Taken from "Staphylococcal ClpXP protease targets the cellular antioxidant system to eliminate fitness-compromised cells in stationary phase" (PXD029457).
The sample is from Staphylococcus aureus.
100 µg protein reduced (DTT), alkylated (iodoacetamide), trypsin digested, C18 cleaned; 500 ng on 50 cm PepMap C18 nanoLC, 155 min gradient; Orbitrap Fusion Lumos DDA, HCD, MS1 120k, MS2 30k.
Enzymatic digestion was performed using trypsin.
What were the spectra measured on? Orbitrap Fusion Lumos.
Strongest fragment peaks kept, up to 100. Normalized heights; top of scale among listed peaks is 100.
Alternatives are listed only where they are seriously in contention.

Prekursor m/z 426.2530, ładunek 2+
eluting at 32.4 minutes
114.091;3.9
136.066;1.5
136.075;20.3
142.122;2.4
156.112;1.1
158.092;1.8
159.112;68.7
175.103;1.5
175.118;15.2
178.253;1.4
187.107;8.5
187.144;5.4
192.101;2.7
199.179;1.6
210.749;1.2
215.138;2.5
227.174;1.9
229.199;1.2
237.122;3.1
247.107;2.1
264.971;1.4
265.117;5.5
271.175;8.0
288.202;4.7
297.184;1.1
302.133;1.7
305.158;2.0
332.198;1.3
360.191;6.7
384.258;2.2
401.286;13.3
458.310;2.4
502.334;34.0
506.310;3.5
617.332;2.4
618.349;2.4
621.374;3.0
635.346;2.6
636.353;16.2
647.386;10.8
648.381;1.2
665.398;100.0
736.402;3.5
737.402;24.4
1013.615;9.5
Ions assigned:
- y1 +R, 175.118
- y2 +I, 288.202
- y3 +I, 401.286
- y4 +T, 502.334
- y5 +Y, 665.398
- b2 +SV, 187.107
- y1-NH3, 158.092
- y2-NH3, 271.175
- y3-NH3, 384.258
- y5-H2O, 647.386
- a2, 159.112
- internal TI-CO, 187.144
- internal II-CO, 199.179
- internal TI, 215.138
- internal II, 227.174
- internal YT-CO, 237.122
- internal YT-H2O, 247.107
- internal YT, 265.117
- immonium Y, 136.075
Peptide: SVYTIIR [99%]
Modified residues: none
Chemical formula: C39H66N10O11
Theoretical neutral mass: 850.4913 Da
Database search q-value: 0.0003
Taxon: Staphylococcus aureus
Order taken from the database: S1-V2